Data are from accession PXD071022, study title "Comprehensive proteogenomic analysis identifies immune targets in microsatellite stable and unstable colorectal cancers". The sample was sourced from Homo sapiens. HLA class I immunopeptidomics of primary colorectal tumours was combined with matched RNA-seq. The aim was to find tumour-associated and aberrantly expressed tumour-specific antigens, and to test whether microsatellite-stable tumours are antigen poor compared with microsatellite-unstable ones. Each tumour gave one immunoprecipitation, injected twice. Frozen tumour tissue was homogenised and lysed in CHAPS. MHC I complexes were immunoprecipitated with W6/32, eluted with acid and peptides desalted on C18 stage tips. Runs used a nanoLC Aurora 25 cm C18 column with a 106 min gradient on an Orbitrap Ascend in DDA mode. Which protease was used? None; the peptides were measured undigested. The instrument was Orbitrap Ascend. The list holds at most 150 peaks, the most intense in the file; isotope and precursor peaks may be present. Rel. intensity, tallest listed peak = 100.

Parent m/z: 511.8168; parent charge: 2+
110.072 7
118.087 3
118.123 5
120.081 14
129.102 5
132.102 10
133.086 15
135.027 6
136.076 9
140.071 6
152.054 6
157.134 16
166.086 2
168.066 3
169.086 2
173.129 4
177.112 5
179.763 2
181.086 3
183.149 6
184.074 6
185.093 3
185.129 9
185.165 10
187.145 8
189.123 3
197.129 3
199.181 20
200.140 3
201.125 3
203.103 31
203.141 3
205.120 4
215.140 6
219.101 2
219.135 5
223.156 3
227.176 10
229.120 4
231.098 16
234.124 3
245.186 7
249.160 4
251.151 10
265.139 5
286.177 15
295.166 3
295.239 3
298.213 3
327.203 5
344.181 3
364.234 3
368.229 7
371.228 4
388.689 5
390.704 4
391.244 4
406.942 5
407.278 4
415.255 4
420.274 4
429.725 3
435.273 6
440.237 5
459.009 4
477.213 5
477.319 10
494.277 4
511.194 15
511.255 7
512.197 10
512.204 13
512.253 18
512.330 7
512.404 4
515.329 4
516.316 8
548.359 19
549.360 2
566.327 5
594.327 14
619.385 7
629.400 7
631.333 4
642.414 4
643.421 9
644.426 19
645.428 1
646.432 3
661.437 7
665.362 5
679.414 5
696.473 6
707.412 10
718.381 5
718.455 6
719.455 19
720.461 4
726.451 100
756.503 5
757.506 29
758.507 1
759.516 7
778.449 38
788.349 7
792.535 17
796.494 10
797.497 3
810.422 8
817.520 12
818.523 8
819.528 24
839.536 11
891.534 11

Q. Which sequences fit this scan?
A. TELIHIALL (secure, 99%)

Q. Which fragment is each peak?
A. immonium H at 110.072; y1+ at 132.102; a2+ at 203.103; y2-H2O+ at 227.176; b2+ at 231.098; y2+ at 245.186; y3-H2O+ at 298.213; b3+ at 344.181; a5+ at 566.327; b5+ at 594.327; a6+ at 679.414; b6+ at 707.412; b7+ at 778.449; y7+ at 792.535; b8+ at 891.534

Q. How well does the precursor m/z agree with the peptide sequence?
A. The expected m/z is 511.8159, making the error +1.8 ppm.